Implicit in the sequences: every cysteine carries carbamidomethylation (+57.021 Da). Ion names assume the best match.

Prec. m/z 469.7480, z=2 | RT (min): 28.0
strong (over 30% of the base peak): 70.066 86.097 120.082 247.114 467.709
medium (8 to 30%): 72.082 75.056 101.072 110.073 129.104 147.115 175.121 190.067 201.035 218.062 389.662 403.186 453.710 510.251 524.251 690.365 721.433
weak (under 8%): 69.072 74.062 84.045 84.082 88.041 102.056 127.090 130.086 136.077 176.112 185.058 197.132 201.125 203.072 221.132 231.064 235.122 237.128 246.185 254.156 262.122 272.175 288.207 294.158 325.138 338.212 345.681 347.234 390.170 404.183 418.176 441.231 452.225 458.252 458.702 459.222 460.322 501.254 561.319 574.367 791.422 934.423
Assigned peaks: 147.115 is y1 +K, 246.185 is y2 +V, 347.234 is y3 +T, 460.322 is y4 +L, 574.367 is y5 +N, 721.433 is y6 +F, 441.231 is y7++ +C, 218.062 is b2 +GC, 129.104 is y1-H2O, 130.086 is y1-NH3, 190.067 is a2, 72.082 is imm. V, 74.062 is imm. T, 84.082 is imm. K-NH3, 86.097 is imm. L/I, 120.082 is imm. F
Shortlist:
- GCFNLTVK | 90%
Elemental formula: C41H67N11O12S; Share of listed intensity explained: 33%; From protein: Histone deacetylase 2 (HDAC2, Q92769); Location: 273-280; Species: Homo sapiens

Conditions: Species sampled: Homo sapiens. Experimental condition: strain: HK-2; material: cells. Proteolysis was carried out with trypsin. Acquired on Q Exactive with HCD.